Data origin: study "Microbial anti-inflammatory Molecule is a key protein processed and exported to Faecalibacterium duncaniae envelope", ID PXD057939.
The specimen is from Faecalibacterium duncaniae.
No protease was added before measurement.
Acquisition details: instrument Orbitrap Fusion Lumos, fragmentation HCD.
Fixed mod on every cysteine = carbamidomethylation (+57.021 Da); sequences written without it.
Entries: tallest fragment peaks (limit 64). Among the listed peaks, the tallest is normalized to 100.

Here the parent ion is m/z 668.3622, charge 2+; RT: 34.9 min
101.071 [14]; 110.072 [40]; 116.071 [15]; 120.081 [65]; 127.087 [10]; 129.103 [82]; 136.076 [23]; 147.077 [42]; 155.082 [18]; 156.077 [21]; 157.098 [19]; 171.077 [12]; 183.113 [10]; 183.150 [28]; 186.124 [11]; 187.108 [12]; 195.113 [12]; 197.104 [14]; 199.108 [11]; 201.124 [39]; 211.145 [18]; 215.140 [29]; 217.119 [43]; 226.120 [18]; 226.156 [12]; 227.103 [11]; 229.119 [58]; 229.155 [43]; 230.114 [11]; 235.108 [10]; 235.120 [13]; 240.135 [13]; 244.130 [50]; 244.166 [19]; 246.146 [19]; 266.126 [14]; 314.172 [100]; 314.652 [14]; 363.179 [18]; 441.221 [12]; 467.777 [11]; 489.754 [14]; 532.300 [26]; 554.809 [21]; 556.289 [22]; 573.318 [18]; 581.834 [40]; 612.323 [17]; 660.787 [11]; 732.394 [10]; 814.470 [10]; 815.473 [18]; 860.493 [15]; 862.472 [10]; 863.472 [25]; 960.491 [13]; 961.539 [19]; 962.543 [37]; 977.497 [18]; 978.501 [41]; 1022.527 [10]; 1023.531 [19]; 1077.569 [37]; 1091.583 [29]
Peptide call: IDFTKEKDIVGA
Conf.: 90%
Could also be: none found
Modified residues: none
Error: +1.2 ppm
Bonds covered: 5 of 11
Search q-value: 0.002
Protein's organism: Saccharomyces cerevisiae
Neutral mass: 1334.710 Da
Order not shown by the fragments: I1-D2, F3-K7, G11-A12
Peak annotations: imm. F at 120.081; y2 at 147.077; a2 at 201.124; b2 at 229.119; y3 at 246.146; b7 at 862.472; b8 at 977.497